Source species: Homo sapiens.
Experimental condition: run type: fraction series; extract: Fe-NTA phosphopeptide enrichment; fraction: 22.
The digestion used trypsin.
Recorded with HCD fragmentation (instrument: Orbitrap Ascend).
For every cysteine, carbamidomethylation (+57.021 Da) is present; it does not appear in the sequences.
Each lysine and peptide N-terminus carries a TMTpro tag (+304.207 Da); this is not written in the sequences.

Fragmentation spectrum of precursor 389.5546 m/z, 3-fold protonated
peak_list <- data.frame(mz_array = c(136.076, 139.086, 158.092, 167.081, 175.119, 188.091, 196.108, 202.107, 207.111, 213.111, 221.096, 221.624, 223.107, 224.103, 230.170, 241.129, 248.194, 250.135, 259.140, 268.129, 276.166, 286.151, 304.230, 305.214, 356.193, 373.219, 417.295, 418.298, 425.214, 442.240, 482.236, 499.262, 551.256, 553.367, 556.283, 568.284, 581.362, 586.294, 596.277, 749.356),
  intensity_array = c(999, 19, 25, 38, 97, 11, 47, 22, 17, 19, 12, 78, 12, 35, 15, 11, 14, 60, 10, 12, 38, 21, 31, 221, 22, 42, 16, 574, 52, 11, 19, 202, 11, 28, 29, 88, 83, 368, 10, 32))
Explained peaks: 136.076 is imm(Y) | 139.086 is S(-18.01)P-CO internal | 158.092 is y1-NH3 | 167.081 is S(-18.01)P internal | 175.119 is y1 | 213.111 is y4-NH3++ | 221.624 is y4++ | 224.103 is GS(-18.01)P internal | 241.129 is y5-H2O++ | 250.135 is y5++ | 259.140 is y2-NH3 | 268.129 is S(-18.01)PT internal | 276.166 is y2 | 305.214 is cleaved tag | 356.193 is y3-NH3 | 373.219 is y3 | 418.298 is b1 | 425.214 is y4-NH3 | 442.240 is y4 | 482.236 is y5-NH3 | 499.262 is y5 | 553.367 is a2 | 568.284 is y6-H2O | 581.362 is b2 | 586.294 is y6 | 749.356 is y7
Sequence: LYSGS(-18.01)PTR (very likely, 90%)
PTMs: dehydration on S5; Molecular formula: C46[13C]7H84N12[15N]2O15; Error: +0.3 ppm; Bonds covered: 7 of 7; Neutral mass: 1165.642 Da; Order not shown by the fragments: none